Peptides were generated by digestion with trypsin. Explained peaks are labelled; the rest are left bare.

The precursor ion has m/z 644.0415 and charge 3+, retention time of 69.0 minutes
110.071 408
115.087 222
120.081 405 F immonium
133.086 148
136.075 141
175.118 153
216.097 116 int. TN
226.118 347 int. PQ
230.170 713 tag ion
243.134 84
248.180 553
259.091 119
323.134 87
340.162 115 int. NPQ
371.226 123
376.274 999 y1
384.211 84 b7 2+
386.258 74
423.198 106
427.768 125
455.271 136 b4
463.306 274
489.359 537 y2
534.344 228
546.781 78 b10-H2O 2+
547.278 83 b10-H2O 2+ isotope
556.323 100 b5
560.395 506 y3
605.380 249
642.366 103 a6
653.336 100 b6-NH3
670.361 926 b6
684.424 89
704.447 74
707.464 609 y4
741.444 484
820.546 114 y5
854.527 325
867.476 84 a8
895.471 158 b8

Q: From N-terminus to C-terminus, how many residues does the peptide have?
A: 15 residues in total.

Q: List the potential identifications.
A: RQAVTNPQNTLFAIK(tmt)
Certainty: 99%
Lower-ranked matches: nothing close

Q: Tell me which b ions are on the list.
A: b4, b5, b6, b7 and b8.